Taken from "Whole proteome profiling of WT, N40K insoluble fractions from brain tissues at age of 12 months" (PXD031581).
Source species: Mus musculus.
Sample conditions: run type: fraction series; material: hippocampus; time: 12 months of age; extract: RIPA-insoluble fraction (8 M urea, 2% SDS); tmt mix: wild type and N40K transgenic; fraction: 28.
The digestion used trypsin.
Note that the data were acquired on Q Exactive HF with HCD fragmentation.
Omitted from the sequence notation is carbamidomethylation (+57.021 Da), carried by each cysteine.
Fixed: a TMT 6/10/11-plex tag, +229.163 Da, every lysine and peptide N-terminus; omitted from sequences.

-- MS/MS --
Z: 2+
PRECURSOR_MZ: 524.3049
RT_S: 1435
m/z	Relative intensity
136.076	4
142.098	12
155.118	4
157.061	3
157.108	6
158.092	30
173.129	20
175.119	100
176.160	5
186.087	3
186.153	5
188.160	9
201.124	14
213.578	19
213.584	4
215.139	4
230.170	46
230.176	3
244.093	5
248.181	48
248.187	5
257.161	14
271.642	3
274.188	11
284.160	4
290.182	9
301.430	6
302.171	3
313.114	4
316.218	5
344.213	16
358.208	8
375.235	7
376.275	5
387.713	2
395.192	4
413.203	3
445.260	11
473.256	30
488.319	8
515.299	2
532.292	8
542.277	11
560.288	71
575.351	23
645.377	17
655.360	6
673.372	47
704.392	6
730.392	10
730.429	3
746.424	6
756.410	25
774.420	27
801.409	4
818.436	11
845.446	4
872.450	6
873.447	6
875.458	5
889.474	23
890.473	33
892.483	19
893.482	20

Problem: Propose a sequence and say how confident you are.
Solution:
1) NESLTVR - 0.99

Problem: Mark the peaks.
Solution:
  175.119 y1
  274.188 y2
  375.235 y3
  488.319 y4
  575.351 y5
  704.392 y6
  344.213 b1
  473.256 b2
  560.288 b3
  673.372 b4
  774.420 b5
  157.108 y1-H2O
  158.092 y1-NH3
  257.161 y2-NH3
  358.208 y3-NH3
  542.277 b3-H2O
  655.360 b4-H2O
  756.410 b5-H2O
  316.218 a1
  445.260 a2
  532.292 a3
  645.377 a4
  746.424 a5
  515.299 p-H2O++
  173.129 internal SL-CO
  201.124 internal SL
  215.139 internal LT
  284.160 internal SLT-H2O
  302.171 internal SLT
  230.170 intact tag

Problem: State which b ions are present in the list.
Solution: b1, b2, b3, b4 and b5.

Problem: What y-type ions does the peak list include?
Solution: y1, y2, y3, y4, y5 and y6.